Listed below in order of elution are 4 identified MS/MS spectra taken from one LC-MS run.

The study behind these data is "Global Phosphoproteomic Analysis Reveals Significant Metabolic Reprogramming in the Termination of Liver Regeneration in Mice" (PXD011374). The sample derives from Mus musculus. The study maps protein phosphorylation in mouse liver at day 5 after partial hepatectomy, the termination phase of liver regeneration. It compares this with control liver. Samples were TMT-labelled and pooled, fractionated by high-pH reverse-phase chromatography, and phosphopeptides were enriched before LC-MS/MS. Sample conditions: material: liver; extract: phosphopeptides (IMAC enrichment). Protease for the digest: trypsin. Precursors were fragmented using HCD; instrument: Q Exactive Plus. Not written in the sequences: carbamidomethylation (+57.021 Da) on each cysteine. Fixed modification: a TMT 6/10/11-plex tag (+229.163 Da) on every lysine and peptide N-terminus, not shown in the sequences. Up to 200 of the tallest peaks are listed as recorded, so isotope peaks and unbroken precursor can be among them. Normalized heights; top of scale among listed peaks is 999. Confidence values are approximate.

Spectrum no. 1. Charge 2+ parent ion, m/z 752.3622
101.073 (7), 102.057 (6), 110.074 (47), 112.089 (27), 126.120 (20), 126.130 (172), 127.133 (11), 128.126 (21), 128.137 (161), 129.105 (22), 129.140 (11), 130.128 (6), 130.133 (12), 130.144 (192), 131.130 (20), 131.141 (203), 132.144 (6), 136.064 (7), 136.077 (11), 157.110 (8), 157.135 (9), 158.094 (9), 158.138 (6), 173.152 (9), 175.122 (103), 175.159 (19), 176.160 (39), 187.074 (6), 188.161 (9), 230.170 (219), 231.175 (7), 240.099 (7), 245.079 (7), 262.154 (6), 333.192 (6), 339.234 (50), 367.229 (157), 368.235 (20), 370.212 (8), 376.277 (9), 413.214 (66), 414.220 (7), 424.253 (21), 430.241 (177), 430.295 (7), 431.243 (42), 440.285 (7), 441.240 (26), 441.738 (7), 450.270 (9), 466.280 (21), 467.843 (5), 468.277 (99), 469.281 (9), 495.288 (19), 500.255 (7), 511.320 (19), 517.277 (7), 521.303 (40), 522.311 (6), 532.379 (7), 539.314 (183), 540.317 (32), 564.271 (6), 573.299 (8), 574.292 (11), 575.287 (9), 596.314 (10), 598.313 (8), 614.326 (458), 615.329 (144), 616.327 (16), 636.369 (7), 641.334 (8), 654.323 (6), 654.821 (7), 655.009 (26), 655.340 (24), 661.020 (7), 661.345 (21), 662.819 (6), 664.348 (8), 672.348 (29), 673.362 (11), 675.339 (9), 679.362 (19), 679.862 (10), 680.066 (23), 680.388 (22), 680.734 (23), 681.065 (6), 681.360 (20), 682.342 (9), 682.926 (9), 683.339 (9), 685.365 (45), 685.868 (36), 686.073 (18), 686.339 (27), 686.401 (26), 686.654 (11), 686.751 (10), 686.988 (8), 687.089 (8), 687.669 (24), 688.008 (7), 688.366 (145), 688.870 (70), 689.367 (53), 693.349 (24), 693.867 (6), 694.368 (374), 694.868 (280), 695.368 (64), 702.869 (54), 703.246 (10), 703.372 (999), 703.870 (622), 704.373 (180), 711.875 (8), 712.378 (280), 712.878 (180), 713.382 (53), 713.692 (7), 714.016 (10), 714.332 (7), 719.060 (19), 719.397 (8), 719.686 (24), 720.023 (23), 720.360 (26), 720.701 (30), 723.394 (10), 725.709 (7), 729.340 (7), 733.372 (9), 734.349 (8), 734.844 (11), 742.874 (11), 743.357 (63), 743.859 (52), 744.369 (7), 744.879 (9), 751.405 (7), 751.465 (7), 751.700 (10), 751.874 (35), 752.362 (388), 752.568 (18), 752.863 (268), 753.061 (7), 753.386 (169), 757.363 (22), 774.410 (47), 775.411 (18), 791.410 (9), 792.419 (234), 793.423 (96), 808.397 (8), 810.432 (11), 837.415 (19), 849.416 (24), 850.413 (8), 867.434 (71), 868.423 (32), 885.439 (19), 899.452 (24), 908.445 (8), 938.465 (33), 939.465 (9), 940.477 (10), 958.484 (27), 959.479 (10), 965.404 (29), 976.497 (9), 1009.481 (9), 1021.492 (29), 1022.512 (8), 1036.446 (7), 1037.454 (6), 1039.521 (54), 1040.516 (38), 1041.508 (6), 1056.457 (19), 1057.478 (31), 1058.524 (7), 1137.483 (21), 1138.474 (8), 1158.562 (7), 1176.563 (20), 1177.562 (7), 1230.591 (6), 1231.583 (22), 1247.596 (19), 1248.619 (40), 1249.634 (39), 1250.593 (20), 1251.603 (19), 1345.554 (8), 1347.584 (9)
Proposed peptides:
1. HTAPSS[Phospho]PSPGTR (prob. 0.90)
2. HTAPSSPS[Phospho]PGTR (prob. 0.10)
Modified residues: phosphorylation on S6 | Intensity explained: 62% | Neutral mass: 1502.710 Da
Fragment assignments for the leading candidate:
175.12 y1 +R
333.19 y3 +GT
430.24 y4 +P
517.28 y5 +S
614.33 y6 +P
965.40 y9 +PSS[Phospho]
1036.45 y10 +A
1137.48 y11 +T
367.23 b1 +H
468.28 b2 +T
539.31 b3 +A
636.37 b4 +P
723.39 b5 +S
158.09 y1-NH3
413.21 y4-NH3
596.31 y6-H2O
867.43 y9-H3PO4
938.47 y10-H3PO4
1039.52 y11-H3PO4
450.27 b2-H2O
521.30 b3-H2O
792.42 b6-H3PO4
976.50 b8-H3PO4
339.23 a1
440.29 a2
511.32 a3
703.37 prec-H3PO4++
743.36 prec-H2O++
752.36 prec++
230.17 intact tag
126.12 reporter ion
126.13 reporter ion
127.13 reporter ion
128.13 reporter ion
128.14 reporter ion
129.14 reporter ion
130.13 reporter ion
130.13 reporter ion
130.14 reporter ion
131.14 reporter ion
132.14 reporter ion 13C
231.18 intact tag 13C
368.24 b1 13C
414.22 y4-NH3 13C
431.24 y4 13C
469.28 b2 13C
522.31 b3-H2O 13C
540.32 b3 13C
615.33 y6 13C
616.33 y6 13C2
703.87 prec-H3PO4++ 13C
704.37 prec-H3PO4++ 13C2
743.86 prec-H2O++ 13C
752.86 prec++ 13C
793.42 b6-H3PO4 13C
939.47 y10-H3PO4 13C
1037.45 y10 13C
1040.52 y11-H3PO4 13C

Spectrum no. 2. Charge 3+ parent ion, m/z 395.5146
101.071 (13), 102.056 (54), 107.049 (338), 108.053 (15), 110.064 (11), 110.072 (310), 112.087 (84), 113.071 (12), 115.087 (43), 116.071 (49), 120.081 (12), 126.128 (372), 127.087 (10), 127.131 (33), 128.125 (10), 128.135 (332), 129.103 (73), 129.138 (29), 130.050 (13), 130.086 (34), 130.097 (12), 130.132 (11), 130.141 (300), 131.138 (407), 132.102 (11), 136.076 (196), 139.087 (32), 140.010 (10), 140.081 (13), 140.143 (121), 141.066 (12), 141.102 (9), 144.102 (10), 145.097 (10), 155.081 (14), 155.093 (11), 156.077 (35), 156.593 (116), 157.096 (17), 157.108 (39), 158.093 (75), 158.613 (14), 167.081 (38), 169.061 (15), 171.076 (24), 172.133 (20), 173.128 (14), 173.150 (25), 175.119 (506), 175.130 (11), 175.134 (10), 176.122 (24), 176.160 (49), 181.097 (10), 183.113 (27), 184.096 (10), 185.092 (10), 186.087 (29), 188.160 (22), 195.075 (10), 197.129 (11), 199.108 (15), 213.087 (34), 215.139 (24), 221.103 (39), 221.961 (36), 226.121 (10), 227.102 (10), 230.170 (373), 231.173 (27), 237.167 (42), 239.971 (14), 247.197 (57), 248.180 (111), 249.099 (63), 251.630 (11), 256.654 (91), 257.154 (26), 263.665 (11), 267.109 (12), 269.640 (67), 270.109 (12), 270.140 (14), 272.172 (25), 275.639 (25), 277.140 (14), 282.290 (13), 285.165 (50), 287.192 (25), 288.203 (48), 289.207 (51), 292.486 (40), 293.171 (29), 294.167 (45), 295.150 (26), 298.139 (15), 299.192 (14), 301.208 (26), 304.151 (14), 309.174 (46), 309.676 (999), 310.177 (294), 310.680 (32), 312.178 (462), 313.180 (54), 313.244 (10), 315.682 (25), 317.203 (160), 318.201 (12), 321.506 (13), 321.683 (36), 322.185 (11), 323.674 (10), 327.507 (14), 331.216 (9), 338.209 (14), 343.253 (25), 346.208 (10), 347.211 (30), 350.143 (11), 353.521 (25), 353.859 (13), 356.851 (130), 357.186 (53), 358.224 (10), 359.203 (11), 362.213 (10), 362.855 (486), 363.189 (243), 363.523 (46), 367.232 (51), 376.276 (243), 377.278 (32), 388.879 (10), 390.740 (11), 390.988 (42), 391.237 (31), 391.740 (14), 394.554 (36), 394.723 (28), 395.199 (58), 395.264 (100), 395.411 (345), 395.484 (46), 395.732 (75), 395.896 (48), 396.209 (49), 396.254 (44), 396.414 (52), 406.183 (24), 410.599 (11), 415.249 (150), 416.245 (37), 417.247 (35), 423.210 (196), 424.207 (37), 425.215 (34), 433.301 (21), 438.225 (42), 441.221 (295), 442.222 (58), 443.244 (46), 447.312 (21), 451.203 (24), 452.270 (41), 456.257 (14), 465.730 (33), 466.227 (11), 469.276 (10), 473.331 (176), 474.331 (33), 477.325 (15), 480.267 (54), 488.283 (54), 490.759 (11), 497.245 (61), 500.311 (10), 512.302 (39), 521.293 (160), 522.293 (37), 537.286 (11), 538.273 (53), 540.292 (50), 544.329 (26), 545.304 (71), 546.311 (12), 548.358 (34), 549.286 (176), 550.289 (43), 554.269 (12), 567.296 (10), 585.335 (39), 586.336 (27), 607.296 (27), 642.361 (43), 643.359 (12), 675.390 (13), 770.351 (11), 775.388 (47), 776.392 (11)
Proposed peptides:
1. SYS[Phospho]PEHR (prob. 0.99)
Modified residues: phosphorylation on S3 | Intensity explained: 47% | Neutral mass: 1183.522 Da
Fragment assignments:
175.12 y1 +R
312.18 y2 +H
156.59 y2++
441.22 y3 +E
538.27 y4 +P
269.64 y4++
317.20 b1 +S
480.27 b2 +Y
157.11 y1-H2O
158.09 y1-NH3
294.17 y2-H2O
295.15 y2-NH3
423.21 y3-H2O
607.30 y5-H3PO4
304.15 y5-H3PO4++
770.35 y6-H3PO4
549.29 b3-H3PO4
775.39 b5-H3PO4
289.21 a1
452.27 a2
362.86 prec-H3PO4+++
102.06 immonium E
110.07 immonium H
112.09 immonium R-NH3
136.08 immonium Y
230.17 intact tag
126.13 reporter ion
127.13 reporter ion
128.13 reporter ion
128.14 reporter ion
129.14 reporter ion
130.13 reporter ion
130.14 reporter ion
131.14 reporter ion
157.10 y2++ 13C
176.12 y1 13C
231.17 intact tag 13C
270.14 y4++ 13C
313.18 y2 13C
363.19 prec-H3PO4+++ 13C
363.52 prec-H3PO4+++ 13C2
442.22 y3 13C
550.29 b3-H3PO4 13C
776.39 b5-H3PO4 13C

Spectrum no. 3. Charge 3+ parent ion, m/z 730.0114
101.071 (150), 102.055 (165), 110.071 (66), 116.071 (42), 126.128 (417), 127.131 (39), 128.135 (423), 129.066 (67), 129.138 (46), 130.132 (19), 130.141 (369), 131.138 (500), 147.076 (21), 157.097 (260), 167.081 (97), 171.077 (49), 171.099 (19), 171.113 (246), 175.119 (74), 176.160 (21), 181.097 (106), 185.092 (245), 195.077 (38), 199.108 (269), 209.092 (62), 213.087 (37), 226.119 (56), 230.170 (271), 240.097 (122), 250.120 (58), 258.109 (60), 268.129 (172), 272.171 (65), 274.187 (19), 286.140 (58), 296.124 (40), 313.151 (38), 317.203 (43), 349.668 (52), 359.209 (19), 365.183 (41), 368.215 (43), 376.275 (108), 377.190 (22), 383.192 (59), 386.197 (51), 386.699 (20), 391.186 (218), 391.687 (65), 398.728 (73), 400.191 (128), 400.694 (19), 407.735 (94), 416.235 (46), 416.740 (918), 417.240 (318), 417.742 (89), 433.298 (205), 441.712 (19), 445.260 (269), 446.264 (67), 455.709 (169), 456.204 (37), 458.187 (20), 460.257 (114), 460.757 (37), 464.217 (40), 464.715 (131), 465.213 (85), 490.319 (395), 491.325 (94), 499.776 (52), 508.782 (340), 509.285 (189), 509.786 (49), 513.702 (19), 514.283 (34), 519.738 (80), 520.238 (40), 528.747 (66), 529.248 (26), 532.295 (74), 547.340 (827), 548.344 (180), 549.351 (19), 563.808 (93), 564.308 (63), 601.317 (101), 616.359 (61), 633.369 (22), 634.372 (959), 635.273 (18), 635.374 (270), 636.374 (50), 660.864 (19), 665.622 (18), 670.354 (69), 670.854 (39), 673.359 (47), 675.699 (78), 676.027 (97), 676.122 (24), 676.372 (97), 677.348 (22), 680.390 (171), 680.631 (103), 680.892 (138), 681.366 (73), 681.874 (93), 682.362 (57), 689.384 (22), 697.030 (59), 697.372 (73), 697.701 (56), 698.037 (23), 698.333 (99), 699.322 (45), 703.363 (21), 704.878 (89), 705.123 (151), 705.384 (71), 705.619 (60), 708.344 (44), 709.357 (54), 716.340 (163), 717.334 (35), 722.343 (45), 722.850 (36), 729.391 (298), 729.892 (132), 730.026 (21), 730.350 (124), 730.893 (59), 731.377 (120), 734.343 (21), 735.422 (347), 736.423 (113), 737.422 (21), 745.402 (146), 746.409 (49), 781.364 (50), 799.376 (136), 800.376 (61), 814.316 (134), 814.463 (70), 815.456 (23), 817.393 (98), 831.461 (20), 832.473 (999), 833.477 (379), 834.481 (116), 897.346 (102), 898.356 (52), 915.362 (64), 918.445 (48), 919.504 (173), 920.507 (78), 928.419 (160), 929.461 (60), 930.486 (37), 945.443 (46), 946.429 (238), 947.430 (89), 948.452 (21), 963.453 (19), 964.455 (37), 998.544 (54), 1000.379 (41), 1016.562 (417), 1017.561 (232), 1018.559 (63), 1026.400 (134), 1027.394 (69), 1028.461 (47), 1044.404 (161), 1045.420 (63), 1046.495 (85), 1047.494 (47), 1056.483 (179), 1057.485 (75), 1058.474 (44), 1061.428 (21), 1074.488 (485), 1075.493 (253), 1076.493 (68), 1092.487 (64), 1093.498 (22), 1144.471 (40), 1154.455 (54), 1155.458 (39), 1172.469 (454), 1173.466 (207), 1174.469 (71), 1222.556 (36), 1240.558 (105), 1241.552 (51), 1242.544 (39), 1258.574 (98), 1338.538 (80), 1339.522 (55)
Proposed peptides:
1. SQSS[Phospho]DTEQPSPTSGGGK (prob. 0.85)
2. SQS[Phospho]SDTEQPSPTSGGGK (prob. 0.10)
Modified residues: phosphorylation on S4 | Intensity explained: 70% | Neutral mass: 2187.012 Da
Fragment assignments for the leading candidate:
376.28 y1 +K
433.30 y2 +G
490.32 y3 +G
547.34 y4 +G
634.37 y5 +S
735.42 y6 +T
368.22 y6++
832.47 y7 +P
416.74 y7++
919.50 y8 +S
460.26 y8++
1016.56 y9 +P
508.78 y9++
317.20 b1 +S
445.26 b2 +Q
532.30 b3 +S
814.32 b5 +S[Phospho]D
915.36 b6 +T
1044.40 b7 +E
1172.47 b8 +Q
616.36 y5-H2O
359.21 y6-H2O++
814.46 y7-H2O
407.74 y7-H2O++
998.54 y9-H2O
499.78 y9-H2O++
563.81 y10-H2O++
514.28 b3-H2O
601.32 b4-H3PO4
716.34 b5-H3PO4
817.39 b6-H3PO4
897.35 b6-H2O
946.43 b7-H3PO4
1026.40 b7-H2O
1074.49 b8-H3PO4
1154.46 b8-H2O
1258.57 b10-H3PO4
1338.54 b10-H2O
1339.52 b10-NH3
1144.47 a8
157.10 PS-CO internal
167.08 PS-H2O internal
171.11 PT-CO internal
181.10 PT-H2O internal
185.09 PS internal
199.11 PT internal
226.12 QP internal
240.10 EQ-H2O internal
258.11 EQ internal
268.13 SPT-H2O internal
286.14 SPT internal
313.15 QPS internal
383.19 PSPT internal
101.07 immonium Q
102.06 immonium E
230.17 intact tag
126.13 reporter ion
127.13 reporter ion
128.14 reporter ion
129.14 reporter ion
130.13 reporter ion
130.14 reporter ion
131.14 reporter ion
417.24 y7++ 13C
417.74 y7++ 13C2
446.26 b2 13C
460.76 y8++ 13C
491.33 y3 13C
509.29 y9++ 13C
509.79 y9++ 13C2
548.34 y4 13C
549.35 y4 13C2
564.31 y10-H2O++ 13C
635.37 y5 13C
636.37 y5 13C2
736.42 y6 13C
737.42 y6 13C2
833.48 y7 13C
834.48 y7 13C2
898.36 b6-H2O 13C
920.51 y8 13C
947.43 b7-H3PO4 13C
1017.56 y9 13C
1018.56 y9 13C2
1075.49 b8-H3PO4 13C
1076.49 b8-H3PO4 13C2
1155.46 b8-H2O 13C
1173.47 b8 13C
1174.47 b8 13C2

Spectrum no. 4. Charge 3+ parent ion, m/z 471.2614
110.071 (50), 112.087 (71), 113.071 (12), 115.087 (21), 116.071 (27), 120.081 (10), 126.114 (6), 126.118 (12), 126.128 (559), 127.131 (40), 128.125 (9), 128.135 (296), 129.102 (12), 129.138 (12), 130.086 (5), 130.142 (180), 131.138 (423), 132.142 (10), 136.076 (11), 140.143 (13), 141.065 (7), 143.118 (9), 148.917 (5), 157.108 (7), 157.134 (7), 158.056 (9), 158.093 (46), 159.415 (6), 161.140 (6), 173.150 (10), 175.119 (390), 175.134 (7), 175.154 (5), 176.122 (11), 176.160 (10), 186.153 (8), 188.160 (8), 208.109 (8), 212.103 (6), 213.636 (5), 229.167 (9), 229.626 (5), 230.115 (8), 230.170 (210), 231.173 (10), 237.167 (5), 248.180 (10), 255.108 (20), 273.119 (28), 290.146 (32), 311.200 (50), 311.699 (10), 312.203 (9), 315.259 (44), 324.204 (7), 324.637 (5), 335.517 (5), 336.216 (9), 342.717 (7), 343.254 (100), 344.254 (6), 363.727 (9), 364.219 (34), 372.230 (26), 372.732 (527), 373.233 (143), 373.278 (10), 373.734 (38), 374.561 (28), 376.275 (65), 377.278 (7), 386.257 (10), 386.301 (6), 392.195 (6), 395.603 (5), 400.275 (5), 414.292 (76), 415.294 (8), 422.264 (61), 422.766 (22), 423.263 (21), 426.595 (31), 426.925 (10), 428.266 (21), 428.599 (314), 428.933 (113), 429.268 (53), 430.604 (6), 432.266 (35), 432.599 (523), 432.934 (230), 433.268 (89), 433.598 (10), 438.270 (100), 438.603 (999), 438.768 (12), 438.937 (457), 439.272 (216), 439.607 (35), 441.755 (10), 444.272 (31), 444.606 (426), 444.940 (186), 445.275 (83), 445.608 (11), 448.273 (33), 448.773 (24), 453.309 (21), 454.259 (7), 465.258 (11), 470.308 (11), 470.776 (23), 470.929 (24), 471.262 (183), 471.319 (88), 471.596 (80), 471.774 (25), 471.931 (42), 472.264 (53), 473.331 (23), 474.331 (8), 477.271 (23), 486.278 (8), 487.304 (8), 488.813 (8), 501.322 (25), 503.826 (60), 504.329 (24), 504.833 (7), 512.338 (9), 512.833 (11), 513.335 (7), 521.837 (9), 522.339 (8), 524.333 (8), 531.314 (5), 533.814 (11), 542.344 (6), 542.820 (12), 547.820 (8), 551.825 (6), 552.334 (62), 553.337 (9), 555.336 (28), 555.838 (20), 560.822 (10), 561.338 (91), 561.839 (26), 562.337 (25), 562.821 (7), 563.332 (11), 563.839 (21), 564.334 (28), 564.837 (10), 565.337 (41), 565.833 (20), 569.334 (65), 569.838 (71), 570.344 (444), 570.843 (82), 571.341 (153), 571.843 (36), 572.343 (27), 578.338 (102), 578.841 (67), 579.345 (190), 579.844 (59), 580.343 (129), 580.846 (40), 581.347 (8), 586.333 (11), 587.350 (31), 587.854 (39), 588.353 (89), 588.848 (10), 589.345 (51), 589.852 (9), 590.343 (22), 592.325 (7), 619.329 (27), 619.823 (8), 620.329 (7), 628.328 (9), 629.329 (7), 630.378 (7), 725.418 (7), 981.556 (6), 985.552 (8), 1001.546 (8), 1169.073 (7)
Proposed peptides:
1. LASS[Phospho]PKDR (prob. 0.95)
Modified residues: phosphorylation on S4 | Intensity explained: 53% | Neutral mass: 1410.762 Da
Fragment assignments:
175.12 y1 +R
290.15 y2 +D
324.20 y3++ +K
372.73 y4++ +P
343.25 b1 +L
414.29 b2 +A
501.32 b3 +S
619.33 b7++
157.11 y1-H2O
158.09 y1-NH3
273.12 y2-NH3
630.38 y3-NH3
363.73 y4-H2O++
364.22 y4-NH3++
486.28 y7-H3PO4++
570.34 b4-H3PO4
512.83 b6-H3PO4++
315.26 a1
386.30 a2
473.33 a3
438.60 prec-H3PO4+++
465.26 prec-H2O+++
471.26 prec+++
112.09 immonium R-NH3
230.17 intact tag
126.12 reporter ion
126.13 reporter ion
127.13 reporter ion
128.13 reporter ion
128.14 reporter ion
129.14 reporter ion
130.14 reporter ion
131.14 reporter ion
132.14 reporter ion 13C
176.12 y1 13C
231.17 intact tag 13C
344.25 b1 13C
373.23 y4++ 13C
373.73 y4++ 13C2
415.29 b2 13C
438.94 prec-H3PO4+++ 13C
439.27 prec-H3PO4+++ 13C2
439.61 prec-H3PO4+++ 13C3
471.60 prec+++ 13C
471.93 prec+++ 13C2
472.26 prec+++ 13C3
474.33 a3 13C
513.34 b6-H3PO4++ 13C